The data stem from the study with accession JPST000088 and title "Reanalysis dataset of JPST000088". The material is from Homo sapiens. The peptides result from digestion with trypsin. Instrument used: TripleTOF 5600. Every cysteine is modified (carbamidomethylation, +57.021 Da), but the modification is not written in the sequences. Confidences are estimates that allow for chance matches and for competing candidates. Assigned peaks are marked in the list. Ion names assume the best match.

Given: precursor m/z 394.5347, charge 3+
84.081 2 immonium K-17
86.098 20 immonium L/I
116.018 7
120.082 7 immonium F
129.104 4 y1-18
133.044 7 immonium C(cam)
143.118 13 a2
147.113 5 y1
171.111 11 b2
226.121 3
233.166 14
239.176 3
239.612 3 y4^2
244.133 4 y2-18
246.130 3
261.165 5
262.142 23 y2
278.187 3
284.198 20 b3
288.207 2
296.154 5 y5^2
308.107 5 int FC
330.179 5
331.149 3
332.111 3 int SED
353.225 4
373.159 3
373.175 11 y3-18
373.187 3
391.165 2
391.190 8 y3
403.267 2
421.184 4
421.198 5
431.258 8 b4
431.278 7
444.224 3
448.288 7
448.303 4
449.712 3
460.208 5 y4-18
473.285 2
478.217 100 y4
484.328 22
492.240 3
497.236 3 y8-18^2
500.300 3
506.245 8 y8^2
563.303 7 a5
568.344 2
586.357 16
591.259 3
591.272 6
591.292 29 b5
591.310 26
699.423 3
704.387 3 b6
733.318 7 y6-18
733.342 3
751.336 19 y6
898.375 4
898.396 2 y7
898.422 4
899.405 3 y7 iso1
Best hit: AVLFCLSEDK
Confidence: high, 99%
Other contenders: none found
Mods: only the fixed ones | Formula: C52H84N12O17S | Mass error: +2.1 ppm | Bond coverage: 8 of 9 | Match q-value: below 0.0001 | Organism: Homo sapiens | Order not shown by the fragments: A1-V2